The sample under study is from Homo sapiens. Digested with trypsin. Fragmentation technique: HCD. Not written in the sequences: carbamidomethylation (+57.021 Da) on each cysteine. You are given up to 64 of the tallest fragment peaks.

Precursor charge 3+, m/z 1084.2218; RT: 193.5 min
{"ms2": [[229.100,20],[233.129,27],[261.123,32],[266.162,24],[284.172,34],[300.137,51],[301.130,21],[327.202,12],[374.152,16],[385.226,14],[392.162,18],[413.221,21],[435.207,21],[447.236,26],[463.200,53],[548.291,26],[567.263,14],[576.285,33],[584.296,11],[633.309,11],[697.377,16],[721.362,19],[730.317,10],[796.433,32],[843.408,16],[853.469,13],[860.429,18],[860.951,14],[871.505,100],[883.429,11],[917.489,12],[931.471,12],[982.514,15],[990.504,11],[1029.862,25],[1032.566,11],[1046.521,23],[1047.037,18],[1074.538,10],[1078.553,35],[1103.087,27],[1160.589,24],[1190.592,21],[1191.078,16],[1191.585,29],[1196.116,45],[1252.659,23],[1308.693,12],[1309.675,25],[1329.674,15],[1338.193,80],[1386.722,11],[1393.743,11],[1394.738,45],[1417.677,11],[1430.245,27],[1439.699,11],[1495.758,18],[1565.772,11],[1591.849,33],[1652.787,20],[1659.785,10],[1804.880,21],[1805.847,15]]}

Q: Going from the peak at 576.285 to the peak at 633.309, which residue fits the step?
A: The gap amounts to 57.024; the matching residue is glycine (G) at residue mass 57.021.

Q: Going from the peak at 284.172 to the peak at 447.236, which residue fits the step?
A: The gap is 163.064, which matches tyrosine (Y), residue mass 163.063.

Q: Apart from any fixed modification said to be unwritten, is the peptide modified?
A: Negative.

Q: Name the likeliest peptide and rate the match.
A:
#1 YPMALGNLADLEELEPTPGRPDPLTLYHK - 0.99

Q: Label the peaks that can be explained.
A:
229.10: int. PM
233.13: a2
261.12: b2
266.16: y2-H2O
284.17: y2
300.14: int. PMA
301.13: int. YH
374.15: b3-H2O
392.16: b3
413.22: int. PMAL
435.21: a4
447.24: y3
463.20: b4
548.29: a5
576.29: b5
633.31: b6
697.38: y12++
730.32: b7-NH3
796.43: y14++
843.41: b8-NH3
860.43: b8
860.95: y15++
871.51: y7
917.49: y16++
931.47: b9
1029.86: y28+++
1046.52: y18++
1078.55: p-NH3+++
1103.09: y19++
1160.59: y20++
1190.59: b22++
1196.12: y21++
1252.66: y22++
1309.68: y23++
1329.67: y24-NH3++
1338.19: y24++
1393.74: y12
1394.74: y25++
1417.68: b13
1430.25: y26++
1495.76: y27++
1591.85: y14
1659.79: b15